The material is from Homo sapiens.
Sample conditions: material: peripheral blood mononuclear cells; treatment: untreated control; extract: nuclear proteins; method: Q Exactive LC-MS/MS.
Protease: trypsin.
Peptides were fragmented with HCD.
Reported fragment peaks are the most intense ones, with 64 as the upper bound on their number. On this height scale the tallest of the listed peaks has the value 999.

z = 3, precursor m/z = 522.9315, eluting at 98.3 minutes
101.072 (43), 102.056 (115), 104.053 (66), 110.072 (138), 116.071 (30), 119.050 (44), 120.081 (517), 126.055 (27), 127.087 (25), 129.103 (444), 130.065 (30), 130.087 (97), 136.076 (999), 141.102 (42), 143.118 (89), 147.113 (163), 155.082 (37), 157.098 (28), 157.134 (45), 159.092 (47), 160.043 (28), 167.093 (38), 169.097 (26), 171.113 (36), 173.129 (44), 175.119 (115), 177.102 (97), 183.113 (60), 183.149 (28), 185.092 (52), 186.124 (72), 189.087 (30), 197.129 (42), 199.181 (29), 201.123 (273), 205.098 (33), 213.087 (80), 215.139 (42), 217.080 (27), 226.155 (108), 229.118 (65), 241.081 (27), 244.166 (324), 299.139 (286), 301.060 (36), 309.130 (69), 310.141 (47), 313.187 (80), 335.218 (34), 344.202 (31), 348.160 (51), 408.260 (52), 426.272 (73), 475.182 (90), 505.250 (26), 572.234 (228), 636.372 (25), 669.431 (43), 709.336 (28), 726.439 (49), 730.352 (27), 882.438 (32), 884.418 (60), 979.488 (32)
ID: YYPPDFDPSKIPK
Estimated probability: 0.90
Also possible: none close
Modified residues: none
Theoretical neutral mass: 1565.7766 Da
Precursor mass error: -2.5 ppm
Source protein: Splicing factor YJU2 (YJU2, Q9BW85)
Species: Homo sapiens
Order not shown by the fragments: Y1-D7, P8-I11
Annotation:
120.081 immonium F
129.103 y1-H2O
130.087 y1-NH3
136.076 immonium Y
147.113 y1
157.098 int PS-CO
185.092 int PS
213.087 int PD
226.155 y2-H2O
244.166 y2
299.139 a2
310.141 int PPD
313.187 int PSK
335.218 y6++
426.272 int PSKI
475.182 int PDFD
572.234 int PPDFD
669.431 y6